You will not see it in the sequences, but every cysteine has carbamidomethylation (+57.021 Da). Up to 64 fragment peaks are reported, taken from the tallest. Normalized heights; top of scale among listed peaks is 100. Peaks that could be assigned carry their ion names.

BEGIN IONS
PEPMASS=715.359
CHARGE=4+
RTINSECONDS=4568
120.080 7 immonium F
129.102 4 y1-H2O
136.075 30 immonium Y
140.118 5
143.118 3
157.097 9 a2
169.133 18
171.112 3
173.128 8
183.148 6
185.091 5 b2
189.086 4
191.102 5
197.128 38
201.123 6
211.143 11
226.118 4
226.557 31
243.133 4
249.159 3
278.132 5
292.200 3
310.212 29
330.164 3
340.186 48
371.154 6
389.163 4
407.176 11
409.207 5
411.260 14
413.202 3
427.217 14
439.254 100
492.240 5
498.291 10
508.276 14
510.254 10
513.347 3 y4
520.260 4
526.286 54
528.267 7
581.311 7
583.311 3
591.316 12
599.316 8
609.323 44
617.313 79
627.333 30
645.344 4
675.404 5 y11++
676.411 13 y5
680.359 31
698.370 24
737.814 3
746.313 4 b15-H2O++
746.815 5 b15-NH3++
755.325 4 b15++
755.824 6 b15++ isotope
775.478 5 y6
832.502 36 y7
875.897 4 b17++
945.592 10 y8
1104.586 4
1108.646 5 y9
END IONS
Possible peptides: {"SPQFGGFHGTYDASGLQYIGVYLRPK": "very likely"}
Matched intensity: 17% | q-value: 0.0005 | Measured neutral mass: 2857.407 Da

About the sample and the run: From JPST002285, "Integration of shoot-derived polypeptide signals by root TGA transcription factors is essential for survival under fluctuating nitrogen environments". Origin (species): Arabidopsis thaliana. Cleavage enzyme: trypsin. Fragmentation was carried out by HCD, with Orbitrap Exploris 480 as the instrument.